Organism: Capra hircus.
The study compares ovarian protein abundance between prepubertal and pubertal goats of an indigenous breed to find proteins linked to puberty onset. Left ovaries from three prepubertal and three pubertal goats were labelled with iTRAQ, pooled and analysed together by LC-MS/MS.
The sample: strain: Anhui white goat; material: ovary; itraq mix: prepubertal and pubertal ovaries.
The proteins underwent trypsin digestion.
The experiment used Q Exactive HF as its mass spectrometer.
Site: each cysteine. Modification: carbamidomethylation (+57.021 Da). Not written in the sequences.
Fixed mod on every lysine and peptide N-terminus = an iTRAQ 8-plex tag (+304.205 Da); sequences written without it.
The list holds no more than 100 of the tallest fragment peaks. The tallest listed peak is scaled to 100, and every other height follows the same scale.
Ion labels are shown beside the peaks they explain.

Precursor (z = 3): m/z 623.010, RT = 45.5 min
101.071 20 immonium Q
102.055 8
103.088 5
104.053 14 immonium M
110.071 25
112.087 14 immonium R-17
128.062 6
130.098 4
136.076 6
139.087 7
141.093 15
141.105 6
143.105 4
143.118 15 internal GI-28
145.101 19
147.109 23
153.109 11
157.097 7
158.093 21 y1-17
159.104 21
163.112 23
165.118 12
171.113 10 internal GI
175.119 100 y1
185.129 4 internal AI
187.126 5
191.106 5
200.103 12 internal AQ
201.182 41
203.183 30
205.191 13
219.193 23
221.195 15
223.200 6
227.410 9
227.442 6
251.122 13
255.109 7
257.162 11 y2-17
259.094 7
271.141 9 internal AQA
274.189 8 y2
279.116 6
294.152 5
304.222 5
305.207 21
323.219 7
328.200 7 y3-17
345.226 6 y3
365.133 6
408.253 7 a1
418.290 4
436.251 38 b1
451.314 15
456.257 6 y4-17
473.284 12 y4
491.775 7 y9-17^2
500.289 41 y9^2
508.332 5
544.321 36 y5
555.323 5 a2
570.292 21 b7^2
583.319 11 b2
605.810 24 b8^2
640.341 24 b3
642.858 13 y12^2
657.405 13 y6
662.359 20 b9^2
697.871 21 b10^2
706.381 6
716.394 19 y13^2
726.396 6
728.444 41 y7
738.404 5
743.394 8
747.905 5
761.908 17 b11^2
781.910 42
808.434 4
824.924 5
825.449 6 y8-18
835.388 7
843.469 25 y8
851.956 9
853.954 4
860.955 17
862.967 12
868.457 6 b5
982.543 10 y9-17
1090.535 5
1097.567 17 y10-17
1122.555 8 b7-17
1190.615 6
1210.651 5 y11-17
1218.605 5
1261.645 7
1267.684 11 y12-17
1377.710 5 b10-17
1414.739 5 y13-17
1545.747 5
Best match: MFGIDRDAIAQAVR, probability 0.99
PTMs: only the fixed ones
Elemental formula: C74[13C]7H135N24[15N]O23S
Share of listed intensity explained: 54%
Bonds covered: 12 of 13
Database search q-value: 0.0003
Protein: Transketolase (TKT, A0A452FKN8)
Location: 604-617
Taxon: Capra hircus
Neutral mass: 1866.008 Da
Residues whose order the peaks leave open: I4-D5